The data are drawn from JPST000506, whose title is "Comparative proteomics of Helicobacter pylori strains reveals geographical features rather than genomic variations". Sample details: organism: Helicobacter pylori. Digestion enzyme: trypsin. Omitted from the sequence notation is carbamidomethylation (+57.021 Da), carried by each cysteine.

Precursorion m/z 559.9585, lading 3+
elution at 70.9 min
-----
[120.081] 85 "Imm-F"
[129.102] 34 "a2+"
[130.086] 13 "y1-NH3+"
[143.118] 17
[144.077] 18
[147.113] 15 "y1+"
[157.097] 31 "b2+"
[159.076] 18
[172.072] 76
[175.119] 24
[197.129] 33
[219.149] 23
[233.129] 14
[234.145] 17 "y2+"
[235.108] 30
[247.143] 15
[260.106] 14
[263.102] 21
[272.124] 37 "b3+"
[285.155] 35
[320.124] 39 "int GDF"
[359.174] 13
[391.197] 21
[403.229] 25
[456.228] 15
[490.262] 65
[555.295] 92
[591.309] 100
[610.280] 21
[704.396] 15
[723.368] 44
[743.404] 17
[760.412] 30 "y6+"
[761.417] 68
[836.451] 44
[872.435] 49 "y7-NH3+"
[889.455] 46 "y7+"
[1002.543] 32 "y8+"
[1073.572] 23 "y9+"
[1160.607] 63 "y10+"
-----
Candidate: VGDFVSAIECRPLSK [99%]
Modifications: only the fixed ones; Formula: C73H120N20O23S; Theoretical neutral mass: 1676.8556 Da; Precursor error: -1.1 ppm; Backbone bonds with an ion: 9 of 14; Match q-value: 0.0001; From protein: Small ribosomal subunit protein uS17 (rpsQ, P66449); Protein positions: 58-72; Observed mass: 1676.854 Da; Residues whose order the peaks leave open: V1-G2, F4-V5, C10-L13